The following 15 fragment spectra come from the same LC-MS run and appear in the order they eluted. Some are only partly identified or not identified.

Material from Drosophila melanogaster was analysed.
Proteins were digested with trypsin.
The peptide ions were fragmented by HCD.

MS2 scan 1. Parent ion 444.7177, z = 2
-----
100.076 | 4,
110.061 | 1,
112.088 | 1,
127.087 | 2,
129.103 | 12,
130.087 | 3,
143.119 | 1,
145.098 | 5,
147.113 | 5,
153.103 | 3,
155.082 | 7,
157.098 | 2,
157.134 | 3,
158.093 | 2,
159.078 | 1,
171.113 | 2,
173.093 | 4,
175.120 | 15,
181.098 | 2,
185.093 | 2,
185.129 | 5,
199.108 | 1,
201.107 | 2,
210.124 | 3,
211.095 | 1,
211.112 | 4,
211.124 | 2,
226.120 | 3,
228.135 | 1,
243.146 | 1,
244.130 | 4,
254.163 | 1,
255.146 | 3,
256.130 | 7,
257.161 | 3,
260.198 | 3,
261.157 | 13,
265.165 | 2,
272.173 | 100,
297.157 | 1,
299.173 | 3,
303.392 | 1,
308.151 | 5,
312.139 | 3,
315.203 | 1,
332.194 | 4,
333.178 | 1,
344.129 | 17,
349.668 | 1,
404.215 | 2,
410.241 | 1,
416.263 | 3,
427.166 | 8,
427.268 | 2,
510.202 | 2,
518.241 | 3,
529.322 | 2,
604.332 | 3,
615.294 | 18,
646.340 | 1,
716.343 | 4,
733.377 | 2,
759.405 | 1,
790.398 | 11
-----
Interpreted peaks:
175.12 → y1
272.17 → y2
518.24 → y4
615.29 → y5
308.15 → y5(2+)
716.34 → y6
173.09 → b2
158.09 → y1-NH3
254.16 → y2-H2O
255.15 → y2-NH3
349.67 → y6-H2O(2+)
155.08 → b2-H2O
256.13 → b3-H2O
145.10 → a2
171.11 → int(TP-CO)
181.10 → int(TP-H2O)
199.11 → int(TP)
344.13 → int(PMD)
112.09 → R-NH3 immonium
Call: ATTPMDPR, almost certain
PTMs: none | Precursor error: +4.2 ppm | Matched intensity: 59% | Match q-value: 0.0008

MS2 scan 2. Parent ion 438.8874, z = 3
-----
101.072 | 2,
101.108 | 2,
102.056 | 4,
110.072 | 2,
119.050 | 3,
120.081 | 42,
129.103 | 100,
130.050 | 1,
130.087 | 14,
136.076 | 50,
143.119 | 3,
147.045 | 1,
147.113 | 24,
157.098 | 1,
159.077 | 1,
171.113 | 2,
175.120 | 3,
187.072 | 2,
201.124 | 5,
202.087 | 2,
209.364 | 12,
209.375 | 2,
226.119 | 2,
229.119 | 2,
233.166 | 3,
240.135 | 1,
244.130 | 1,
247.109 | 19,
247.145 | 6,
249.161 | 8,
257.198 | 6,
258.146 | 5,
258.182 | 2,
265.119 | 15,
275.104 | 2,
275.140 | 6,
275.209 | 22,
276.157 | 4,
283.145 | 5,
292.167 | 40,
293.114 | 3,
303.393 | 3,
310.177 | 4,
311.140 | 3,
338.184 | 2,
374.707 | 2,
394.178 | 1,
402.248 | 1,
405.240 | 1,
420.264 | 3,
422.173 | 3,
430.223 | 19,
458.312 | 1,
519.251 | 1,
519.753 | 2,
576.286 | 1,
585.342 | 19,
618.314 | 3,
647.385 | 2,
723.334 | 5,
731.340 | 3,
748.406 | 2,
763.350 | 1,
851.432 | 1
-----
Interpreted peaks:
147.11 → y1
276.16 → y2
723.33 → y6
851.43 → y7
519.25 → y9(2+)
519.75 → b9(2+)
129.10 → y1-H2O
130.09 → y1-NH3
258.15 → y2-H2O
249.16 → a2
101.07 → Q immonium
101.11 → K immonium
102.06 → E immonium
120.08 → F immonium
136.08 → Y immonium
Call: YLADKGQFDEK via the M+1 peak, more likely than not

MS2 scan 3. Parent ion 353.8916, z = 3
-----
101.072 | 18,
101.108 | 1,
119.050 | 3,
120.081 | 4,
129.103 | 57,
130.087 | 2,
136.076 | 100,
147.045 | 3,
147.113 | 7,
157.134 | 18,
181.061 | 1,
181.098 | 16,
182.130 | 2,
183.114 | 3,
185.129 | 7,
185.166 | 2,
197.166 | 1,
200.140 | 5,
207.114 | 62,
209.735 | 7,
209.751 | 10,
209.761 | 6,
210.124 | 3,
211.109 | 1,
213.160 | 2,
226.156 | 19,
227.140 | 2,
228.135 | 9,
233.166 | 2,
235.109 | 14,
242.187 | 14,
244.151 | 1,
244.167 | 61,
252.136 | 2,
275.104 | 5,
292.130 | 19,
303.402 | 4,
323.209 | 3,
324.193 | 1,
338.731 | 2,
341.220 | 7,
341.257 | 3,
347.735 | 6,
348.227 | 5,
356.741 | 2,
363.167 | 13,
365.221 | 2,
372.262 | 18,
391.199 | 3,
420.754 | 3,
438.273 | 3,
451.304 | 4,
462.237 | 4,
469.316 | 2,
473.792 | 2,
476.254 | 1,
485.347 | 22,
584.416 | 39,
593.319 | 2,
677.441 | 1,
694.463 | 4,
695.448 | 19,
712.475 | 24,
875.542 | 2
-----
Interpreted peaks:
147.11 → y1
244.17 → y2
372.26 → y3
485.35 → y4
584.42 → y5
712.48 → y6
356.74 → y6(2+)
875.54 → y7
438.27 → y7(2+)
473.79 → y8(2+)
185.13 → b2
476.25 → b4
129.10 → y1-H2O
130.09 → y1-NH3
226.16 → y2-H2O
227.14 → y2-NH3
695.45 → y6-NH3
348.23 → y6-NH3(2+)
157.13 → a2
185.17 → int(VL-CO)
200.14 → int(QV-CO)
207.11 → int(AY-CO)
213.16 → int(VL)
228.14 → int(QV)
235.11 → int(AY)
242.19 → int(LK)
292.13 → int(YQ)
341.22 → int(QVL)
341.26 → int(VLK)
363.17 → int(AYQ)
391.20 → int(YQV)
462.24 → int(AYQV)
469.32 → int(QVLK)
101.07 → Q immonium
101.11 → K immonium
136.08 → Y immonium
Call: IAYQVLKPK, almost certain
PTMs: none | Precursor error: +3.9 ppm | Matched intensity: 85% | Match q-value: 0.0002 | Protein match: Neb-cGP, isoform A (Neb-cGP, Q9W2U8)

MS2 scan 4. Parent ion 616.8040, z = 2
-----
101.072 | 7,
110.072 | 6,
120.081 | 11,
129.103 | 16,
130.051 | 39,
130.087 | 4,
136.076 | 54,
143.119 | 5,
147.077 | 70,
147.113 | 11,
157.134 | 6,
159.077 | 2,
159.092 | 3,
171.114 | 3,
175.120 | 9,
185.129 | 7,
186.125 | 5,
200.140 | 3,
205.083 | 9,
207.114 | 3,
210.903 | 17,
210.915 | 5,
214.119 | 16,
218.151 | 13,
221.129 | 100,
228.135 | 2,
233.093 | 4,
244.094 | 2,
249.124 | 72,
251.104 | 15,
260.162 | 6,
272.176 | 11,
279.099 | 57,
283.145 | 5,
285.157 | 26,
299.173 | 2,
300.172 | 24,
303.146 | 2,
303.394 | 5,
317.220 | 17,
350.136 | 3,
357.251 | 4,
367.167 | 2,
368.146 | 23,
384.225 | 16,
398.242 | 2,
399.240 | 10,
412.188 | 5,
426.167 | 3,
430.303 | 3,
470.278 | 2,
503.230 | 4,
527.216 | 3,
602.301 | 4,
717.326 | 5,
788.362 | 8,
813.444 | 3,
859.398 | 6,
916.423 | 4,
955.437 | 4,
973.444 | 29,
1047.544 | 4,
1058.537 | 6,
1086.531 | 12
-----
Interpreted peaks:
147.08 → y1
260.16 → y2
186.13 → b2
503.23 → b5
602.30 → b6
717.33 → b7
788.36 → b8
859.40 → b9
916.42 → b10
973.44 → b11
1086.53 → b12
130.05 → y1-NH3
299.17 → y3-H2O
955.44 → b11-H2O
1058.54 → a12
228.14 → int(GGI)
101.07 → Q immonium
Call: KGMADVDAAGGIQ, almost certain
PTMs: none | Precursor error: +5.5 ppm | Matched intensity: 25% | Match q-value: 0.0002

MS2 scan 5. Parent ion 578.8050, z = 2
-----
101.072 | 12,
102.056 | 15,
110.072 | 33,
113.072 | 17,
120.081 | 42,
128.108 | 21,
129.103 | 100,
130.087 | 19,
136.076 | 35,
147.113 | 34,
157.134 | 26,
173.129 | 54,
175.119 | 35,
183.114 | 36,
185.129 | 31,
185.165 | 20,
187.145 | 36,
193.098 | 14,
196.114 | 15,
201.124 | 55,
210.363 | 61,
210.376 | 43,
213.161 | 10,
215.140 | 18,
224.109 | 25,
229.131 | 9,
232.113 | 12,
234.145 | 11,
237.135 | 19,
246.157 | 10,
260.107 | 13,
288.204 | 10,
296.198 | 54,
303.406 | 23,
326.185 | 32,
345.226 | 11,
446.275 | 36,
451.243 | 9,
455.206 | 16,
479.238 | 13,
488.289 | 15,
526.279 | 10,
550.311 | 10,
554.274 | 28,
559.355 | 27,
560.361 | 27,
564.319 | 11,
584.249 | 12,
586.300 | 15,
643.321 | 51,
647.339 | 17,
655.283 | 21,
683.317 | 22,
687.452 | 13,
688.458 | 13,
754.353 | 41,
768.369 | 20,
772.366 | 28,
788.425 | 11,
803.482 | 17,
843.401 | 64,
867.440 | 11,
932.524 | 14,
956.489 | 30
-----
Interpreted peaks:
326.19 → y3
586.30 → y5
643.32 → y6
772.37 → y7
843.40 → y8
956.49 → y9
201.12 → b2
754.35 → y7-H2O
183.11 → b2-H2O
296.20 → b3-H2O
173.13 → a2
455.21 → int(GPYH)
102.06 → E immonium
110.07 → H immonium
136.08 → Y immonium
Call: VTLAEGPYHVA, almost certain
PTMs: none | Precursor error: +2.6 ppm | Matched intensity: 35% | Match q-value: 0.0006

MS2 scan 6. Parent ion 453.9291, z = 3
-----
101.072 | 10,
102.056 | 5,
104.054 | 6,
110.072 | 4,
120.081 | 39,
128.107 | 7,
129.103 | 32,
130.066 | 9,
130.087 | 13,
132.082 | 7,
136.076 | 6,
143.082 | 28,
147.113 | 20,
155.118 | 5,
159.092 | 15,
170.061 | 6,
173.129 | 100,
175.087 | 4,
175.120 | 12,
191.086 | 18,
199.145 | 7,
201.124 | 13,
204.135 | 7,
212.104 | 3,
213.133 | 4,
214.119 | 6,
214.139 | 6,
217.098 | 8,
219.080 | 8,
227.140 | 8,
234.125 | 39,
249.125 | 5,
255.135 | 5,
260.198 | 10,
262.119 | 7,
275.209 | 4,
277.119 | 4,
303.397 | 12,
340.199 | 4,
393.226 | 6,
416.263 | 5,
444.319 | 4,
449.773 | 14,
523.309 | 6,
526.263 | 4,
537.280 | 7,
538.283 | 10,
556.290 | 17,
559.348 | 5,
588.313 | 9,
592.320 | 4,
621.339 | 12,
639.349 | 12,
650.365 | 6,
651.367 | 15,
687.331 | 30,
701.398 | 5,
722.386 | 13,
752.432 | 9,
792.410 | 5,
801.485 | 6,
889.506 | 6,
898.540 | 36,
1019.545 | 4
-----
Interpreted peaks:
147.11 → y1
260.20 → y2
444.32 → y4
559.35 → y5
801.49 → y7
898.54 → y8
449.77 → y8(2+)
523.31 → y9(2+)
201.12 → b2
129.10 → y1-H2O
130.09 → y1-NH3
173.13 → a2
340.20 → int(PNK)
526.26 → int(PNKDA)
639.35 → int(PNKDAI)
120.08 → F immonium
Call: TVNFPNKDAILK, almost certain
PTMs: none | Precursor error: +7.1 ppm | Matched intensity: 42% | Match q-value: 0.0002 | Protein match: Mitochondrial-processing peptidase subunit alpha (Mppa, Q7K3W2)

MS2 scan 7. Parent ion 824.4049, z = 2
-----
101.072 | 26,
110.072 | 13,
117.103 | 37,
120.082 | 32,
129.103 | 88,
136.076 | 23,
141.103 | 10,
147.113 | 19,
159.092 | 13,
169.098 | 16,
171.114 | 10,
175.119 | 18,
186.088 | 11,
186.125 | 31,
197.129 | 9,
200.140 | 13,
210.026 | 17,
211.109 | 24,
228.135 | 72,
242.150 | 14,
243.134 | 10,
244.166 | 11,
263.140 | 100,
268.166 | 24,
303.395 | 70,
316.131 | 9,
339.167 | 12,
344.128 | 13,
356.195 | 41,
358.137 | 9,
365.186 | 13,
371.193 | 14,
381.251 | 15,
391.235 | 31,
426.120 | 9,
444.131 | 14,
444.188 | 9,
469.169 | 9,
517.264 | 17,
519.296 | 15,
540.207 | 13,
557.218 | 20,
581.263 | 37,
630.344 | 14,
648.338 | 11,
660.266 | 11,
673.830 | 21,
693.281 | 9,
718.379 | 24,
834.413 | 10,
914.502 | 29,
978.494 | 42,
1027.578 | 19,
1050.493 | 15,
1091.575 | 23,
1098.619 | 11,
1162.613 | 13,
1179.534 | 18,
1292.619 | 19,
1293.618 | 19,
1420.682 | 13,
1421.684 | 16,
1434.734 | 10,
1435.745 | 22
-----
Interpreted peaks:
147.11 → y1
365.19 → y3
581.26 → y5
978.49 → y9
1091.58 → y10
1162.61 → y11
186.09 → b2
358.14 → b4
129.10 → y1-H2O
517.26 → y5-CH4SO
630.34 → y6-CH4SO
914.50 → y9-CH4SO
1027.58 → y10-CH4SO
1098.62 → y11-CH4SO
469.17 → b5-NH3
540.21 → b6-NH3
101.07 → Q immonium
Call: ANGDQAIGNLISEAM[+15.9949]K, highly likely
PTMs: oxidation on M15 | Precursor error: +1.1 ppm | Matched intensity: 29% | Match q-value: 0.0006 | Protein match: Heat shock protein 60A (Hsp60A, O02649)

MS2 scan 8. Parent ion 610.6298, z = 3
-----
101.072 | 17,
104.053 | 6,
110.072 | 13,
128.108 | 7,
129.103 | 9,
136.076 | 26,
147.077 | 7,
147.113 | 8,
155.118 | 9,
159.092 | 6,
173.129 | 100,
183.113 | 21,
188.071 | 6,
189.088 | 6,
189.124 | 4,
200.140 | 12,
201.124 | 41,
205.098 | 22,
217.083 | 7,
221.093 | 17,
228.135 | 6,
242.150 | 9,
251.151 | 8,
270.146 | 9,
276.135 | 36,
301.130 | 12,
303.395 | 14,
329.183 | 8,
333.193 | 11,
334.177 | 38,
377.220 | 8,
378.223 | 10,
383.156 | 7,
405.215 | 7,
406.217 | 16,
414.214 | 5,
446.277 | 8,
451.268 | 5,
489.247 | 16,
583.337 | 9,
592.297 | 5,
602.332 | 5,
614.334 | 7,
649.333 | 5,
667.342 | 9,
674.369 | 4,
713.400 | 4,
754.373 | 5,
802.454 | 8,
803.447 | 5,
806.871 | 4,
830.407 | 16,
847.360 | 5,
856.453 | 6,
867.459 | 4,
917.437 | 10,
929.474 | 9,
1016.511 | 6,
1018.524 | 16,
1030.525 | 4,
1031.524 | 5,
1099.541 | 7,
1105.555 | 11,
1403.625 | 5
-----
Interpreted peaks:
147.11 → y1
333.19 → y2
446.28 → y3
583.34 → y4
856.45 → y6
1099.54 → y8
201.12 → b2
329.18 → b3
129.10 → y1-H2O
806.87 → y13-NH3(2+)
183.11 → b2-H2O
173.13 → a2
101.07 → Q immonium
104.05 → M immonium
110.07 → H immonium
159.09 → W immonium
Call: TVQVGDMDQC[+57.0215]LHLWK, almost certain
PTMs: carbamidomethylation on C10 | Precursor error: +4.1 ppm | Matched intensity: 36% | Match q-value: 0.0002 | Protein match: Protein NipSnap (Nipsnap, Q9VXK0)

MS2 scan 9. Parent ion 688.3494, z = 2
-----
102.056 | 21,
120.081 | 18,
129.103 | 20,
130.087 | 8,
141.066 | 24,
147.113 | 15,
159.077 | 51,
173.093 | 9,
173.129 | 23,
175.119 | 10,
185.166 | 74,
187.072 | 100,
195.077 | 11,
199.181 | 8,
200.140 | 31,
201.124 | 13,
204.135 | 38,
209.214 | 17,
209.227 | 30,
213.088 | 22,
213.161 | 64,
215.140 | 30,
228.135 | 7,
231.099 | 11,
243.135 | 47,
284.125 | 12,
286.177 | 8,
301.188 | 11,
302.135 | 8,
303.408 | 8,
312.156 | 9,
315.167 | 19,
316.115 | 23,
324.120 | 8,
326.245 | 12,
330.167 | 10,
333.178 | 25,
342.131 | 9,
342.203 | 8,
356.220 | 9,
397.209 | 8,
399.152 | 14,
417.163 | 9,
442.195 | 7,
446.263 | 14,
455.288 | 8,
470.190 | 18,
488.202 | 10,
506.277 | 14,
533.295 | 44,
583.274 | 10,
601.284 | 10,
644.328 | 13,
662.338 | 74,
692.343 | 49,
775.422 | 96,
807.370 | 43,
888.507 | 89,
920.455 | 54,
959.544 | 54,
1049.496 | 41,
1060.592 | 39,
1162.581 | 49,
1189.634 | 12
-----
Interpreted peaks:
147.11 → y1
204.14 → y2
333.18 → y3
446.26 → y4
533.30 → y5
662.34 → y6
775.42 → y7
888.51 → y8
959.54 → y9
1060.59 → y10
1189.63 → y11
187.07 → b2
316.12 → b3
417.16 → b4
488.20 → b5
601.28 → b6
129.10 → y1-H2O
130.09 → y1-NH3
315.17 → y3-H2O
644.33 → y6-H2O
399.15 → b4-H2O
470.19 → b5-H2O
583.27 → b6-H2O
159.08 → a2
173.09 → int(TA)
173.13 → int(SL-CO)
201.12 → int(SL)
213.09 → int(ET-H2O)
215.14 → int(IE-CO)
231.10 → int(ET)
243.14 → int(IE)
284.13 → int(ETA-H2O)
286.18 → int(TAL)
302.14 → int(ETA)
312.16 → int(IES-H2O)
330.17 → int(IES)
356.22 → int(LIE)
102.06 → E immonium
Call: GEETALIESLEGK, highly likely
PTMs: none | Precursor error: -2.6 ppm | Matched intensity: 62% | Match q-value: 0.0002 | Protein match: NADH dehydrogenase [ubiquinone] flavoprotein 1, mitochondrial (ND-51, Q9VMI3)

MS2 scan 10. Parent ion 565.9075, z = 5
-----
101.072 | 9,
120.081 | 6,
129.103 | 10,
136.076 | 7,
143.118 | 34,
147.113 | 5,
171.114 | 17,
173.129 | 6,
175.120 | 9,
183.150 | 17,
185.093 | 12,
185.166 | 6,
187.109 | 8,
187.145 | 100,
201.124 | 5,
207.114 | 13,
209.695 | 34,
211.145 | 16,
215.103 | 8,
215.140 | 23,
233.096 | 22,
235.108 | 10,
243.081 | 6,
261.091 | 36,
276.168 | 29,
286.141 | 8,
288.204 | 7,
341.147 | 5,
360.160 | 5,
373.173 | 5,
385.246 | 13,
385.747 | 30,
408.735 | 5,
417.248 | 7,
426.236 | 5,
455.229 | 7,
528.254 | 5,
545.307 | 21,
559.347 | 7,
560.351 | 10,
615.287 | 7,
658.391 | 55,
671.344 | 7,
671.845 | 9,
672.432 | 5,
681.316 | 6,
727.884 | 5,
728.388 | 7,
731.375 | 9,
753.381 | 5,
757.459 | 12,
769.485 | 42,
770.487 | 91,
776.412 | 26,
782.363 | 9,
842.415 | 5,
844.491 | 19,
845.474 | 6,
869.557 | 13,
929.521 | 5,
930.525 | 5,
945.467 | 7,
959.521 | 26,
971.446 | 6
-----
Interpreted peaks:
175.12 → y1
276.17 → y2
528.25 → y4
615.29 → y5
842.42 → y7
671.34 → y11(2+)
727.88 → y12(2+)
776.41 → y13(2+)
215.14 → b2
187.15 → a2
455.23 → int(PNDK)
731.38 → int(PNDKYL)
136.08 → Y immonium
671.85 → y11(2+)+i
728.39 → y12(2+)+i
Call: TLVDPNDKYLLPLIEKENLSHDTR via the M+2 peak, highly likely
PTMs: none | Matched intensity: 26% | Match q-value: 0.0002

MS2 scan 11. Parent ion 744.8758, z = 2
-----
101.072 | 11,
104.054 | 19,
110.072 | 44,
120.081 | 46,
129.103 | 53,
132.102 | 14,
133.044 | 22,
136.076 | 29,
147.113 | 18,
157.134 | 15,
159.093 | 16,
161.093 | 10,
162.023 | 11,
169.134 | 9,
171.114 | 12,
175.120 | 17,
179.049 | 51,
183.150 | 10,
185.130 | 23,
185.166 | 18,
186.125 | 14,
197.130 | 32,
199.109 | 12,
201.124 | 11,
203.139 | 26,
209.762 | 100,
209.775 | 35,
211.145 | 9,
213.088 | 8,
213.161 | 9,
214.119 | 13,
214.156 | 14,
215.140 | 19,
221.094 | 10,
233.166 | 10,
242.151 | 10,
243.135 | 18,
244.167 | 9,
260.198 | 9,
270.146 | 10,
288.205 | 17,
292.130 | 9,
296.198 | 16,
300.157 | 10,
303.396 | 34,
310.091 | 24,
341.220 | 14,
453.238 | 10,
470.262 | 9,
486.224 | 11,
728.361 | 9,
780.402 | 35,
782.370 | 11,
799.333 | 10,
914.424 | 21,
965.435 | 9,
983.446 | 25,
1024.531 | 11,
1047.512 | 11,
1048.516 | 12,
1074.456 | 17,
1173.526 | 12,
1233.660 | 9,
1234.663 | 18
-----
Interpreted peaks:
132.10 → y1
203.14 → y2
242.15 → b2
341.22 → b3
470.26 → b4
728.36 → b7
914.42 → b9
1074.46 → b10
1173.53 → b11
185.13 → y2-H2O
453.24 → b4-NH3
782.37 → b8-NH3
101.07 → a1
214.16 → a2
133.04 → C(cam) immonium
Call: QIVESGNADC[+57.0215]VLAL, highly likely
PTMs: carbamidomethylation on C10 | Precursor error: +5.4 ppm | Matched intensity: 19% | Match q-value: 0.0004 | Protein match: Sterol carrier protein 2 (ScpX, Q9VJ43)

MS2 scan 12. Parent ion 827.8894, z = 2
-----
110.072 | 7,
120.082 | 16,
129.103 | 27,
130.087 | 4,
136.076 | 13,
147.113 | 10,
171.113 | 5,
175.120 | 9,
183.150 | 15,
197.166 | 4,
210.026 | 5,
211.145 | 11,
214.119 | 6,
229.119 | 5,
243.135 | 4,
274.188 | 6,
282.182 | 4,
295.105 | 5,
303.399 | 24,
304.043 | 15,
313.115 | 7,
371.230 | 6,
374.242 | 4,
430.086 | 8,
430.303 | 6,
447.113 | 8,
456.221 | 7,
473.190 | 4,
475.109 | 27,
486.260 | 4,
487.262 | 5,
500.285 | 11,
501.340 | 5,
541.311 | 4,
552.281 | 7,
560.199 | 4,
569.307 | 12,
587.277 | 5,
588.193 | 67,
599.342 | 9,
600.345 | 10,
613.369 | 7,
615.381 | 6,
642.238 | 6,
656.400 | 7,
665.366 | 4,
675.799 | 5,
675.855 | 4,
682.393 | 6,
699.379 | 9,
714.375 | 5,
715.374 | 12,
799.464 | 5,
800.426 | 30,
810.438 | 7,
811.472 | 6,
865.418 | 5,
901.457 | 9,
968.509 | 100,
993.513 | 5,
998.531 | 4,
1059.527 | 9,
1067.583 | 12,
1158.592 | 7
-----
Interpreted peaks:
175.12 → y1
274.19 → y2
500.29 → y4
613.37 → y5
968.51 → y8
1067.58 → y9
304.04 → b2
475.11 → b4
588.19 → b5
447.11 → a4
560.20 → a5
Call: C[+39.9949]C[+57.0215]GNLVPEELPEVR, highly likely
PTMs: cyclised carbamidomethylation on C1 and carbamidomethylation on C2 | Precursor error: +9.2 ppm | Matched intensity: 39% | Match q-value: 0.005 | Protein match: Leucine-rich PPR motif-containing protein, mitochondrial (bsf, Q9VJ86)

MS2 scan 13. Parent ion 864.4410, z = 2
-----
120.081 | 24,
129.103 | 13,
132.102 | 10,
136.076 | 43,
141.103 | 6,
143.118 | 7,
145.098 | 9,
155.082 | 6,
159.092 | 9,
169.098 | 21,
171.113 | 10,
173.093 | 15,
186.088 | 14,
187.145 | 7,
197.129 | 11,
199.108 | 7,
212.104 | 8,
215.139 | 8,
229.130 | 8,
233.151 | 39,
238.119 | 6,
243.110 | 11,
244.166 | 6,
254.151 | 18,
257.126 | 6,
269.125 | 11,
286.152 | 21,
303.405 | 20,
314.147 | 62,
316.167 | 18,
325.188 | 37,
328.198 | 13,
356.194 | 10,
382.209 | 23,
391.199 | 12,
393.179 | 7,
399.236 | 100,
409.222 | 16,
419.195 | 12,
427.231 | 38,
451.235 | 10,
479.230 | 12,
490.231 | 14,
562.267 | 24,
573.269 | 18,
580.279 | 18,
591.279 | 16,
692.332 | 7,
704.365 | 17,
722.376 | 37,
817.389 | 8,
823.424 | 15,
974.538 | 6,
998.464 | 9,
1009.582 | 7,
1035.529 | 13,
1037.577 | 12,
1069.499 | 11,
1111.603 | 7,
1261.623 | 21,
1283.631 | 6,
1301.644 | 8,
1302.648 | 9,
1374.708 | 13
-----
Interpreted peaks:
132.10 → y1
233.15 → y2
722.38 → y7
823.42 → y8
1301.64 → y12
186.09 → b3
257.13 → b4
314.15 → b5
427.23 → b6
1261.62 → b14
215.14 → y2-H2O
704.37 → y7-H2O
1283.63 → y12-H2O
409.22 → b6-H2O
229.13 → a4
286.15 → a5
399.24 → a6
243.11 → int(GGAG)
316.17 → int(PAF)
393.18 → int(TGYA)
419.20 → int(PTGY)
479.23 → int(PAFY)
490.23 → int(PTGYA)
580.28 → int(PAFYT)
591.28 → int(PTGYAT)
120.08 → F immonium
136.08 → Y immonium
1302.65 → y12+i
Call: AGGAGIPAFYTPTGYATL, almost certain
PTMs: none | Precursor error: +6.3 ppm | Matched intensity: 59% | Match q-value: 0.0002

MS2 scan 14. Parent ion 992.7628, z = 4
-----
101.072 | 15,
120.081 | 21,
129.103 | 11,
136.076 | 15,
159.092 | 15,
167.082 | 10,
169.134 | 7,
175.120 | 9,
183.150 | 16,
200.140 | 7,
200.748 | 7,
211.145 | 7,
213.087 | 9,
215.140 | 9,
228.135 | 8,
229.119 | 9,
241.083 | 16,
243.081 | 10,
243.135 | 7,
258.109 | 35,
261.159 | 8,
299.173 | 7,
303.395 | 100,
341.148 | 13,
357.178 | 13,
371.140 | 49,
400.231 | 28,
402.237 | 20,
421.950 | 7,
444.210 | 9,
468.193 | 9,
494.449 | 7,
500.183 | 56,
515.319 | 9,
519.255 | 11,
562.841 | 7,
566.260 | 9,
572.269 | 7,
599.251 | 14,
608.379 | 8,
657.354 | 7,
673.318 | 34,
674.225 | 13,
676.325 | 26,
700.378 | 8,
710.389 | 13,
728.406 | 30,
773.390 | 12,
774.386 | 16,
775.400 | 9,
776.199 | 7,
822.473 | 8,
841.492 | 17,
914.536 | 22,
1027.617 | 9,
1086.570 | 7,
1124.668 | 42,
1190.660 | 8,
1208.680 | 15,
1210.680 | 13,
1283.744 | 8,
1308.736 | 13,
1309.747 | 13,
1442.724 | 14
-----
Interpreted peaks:
175.12 → y1
400.23 → y3
728.41 → y7
841.49 → y8
1442.72 → y14
228.14 → b2
519.26 → b5
774.39 → b8
1086.57 → b11
299.17 → y5-NH3(2+)
710.39 → y7-H2O
101.07 → a1
200.14 → a2
357.18 → int(LEN)
120.08 → F immonium
159.09 → W immonium
Call: QVSGFPGTAIQWGAIGDTGLVLENLGDNDTVIGGTLPQR via the M+1 peak, about even / QVSGFPGTAIQWGAIGDTGLVLEN[+0.9840]LGDNDTVIGGTLPQR, less likely
A deamidated peptide is hard to tell from a heavier isotope of the unmodified one.
Protein match: Fatty acid synthase (FASN1, B7Z001)

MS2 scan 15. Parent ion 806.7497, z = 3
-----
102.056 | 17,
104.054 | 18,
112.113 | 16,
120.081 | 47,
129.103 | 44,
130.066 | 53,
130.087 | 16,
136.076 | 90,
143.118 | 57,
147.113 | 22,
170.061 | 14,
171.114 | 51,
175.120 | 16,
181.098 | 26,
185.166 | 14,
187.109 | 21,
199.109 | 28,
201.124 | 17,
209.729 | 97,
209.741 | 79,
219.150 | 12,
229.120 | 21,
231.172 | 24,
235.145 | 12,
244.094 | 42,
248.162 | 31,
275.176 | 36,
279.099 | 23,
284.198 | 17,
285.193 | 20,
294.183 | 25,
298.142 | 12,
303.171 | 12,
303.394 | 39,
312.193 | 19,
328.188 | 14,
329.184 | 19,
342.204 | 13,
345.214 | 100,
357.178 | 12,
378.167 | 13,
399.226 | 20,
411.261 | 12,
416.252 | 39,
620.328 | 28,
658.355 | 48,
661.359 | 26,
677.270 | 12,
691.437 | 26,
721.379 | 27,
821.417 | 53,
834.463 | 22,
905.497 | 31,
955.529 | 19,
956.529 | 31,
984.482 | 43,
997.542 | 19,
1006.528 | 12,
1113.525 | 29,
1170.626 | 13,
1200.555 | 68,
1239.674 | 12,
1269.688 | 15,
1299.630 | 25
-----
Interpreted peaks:
147.11 → y1
248.16 → y2
345.21 → y3
416.25 → y4
658.36 → y6
821.42 → y7
984.48 → y8
1113.53 → y9
1200.56 → y10
1299.63 → y11
171.11 → b2
284.20 → b3
399.23 → b4
661.36 → b6
1006.53 → b9
129.10 → y1-H2O
130.09 → y1-NH3
328.19 → y3-NH3
143.12 → a2
181.10 → int(PT-H2O)
187.11 → int(VS)
199.11 → int(PT)
201.12 → int(LD-CO)
229.12 → int(LD)
279.10 → int(DY)
294.18 → int(PTI-H2O)
312.19 → int(PTI)
342.20 → int(LLD)
378.17 → int(DYV)
411.26 → int(PTIV)
102.06 → E immonium
120.08 → F immonium
136.08 → Y immonium
Call: GLLDYVFPTIVSEYYNQAPTK, almost certain
PTMs: none | Precursor error: +4.9 ppm | Matched intensity: 58% | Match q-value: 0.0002